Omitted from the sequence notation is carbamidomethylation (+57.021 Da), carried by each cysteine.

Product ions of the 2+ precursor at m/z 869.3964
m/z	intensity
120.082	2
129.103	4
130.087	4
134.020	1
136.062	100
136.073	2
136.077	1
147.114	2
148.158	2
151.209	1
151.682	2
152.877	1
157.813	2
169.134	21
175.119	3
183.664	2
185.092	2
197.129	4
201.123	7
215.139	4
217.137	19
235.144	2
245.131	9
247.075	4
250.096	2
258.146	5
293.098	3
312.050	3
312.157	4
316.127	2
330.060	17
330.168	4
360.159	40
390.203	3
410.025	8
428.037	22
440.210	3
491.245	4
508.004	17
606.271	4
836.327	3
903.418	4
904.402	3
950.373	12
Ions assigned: 147.114 -> y1 +K | 390.203 -> y3 +NE | 491.245 -> y4 +T | 606.271 -> y5 +D | 836.327 -> y7 +DD | 950.373 -> y8 +N | 245.131 -> b2 +LM | 360.159 -> b3 +D | 129.103 -> y1-H2O | 130.087 -> y1-NH3 | 258.146 -> y2-H2O | 217.137 -> a2 | 312.157 -> internal DLT-H2O | 330.168 -> internal DLT
Call: LMDLTTLNDDDTNEK [secure, 99%]
Mods: none | Chemical formula: C70H116N18O31S | Calculated mass: 1736.7775 Da | Share of listed intensity explained: 32% | Cleavages seen: 8 of 14 | Order not shown by the fragments: L1-M2, L4-L7, N13-E14

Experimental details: Cleavage enzyme: trypsin.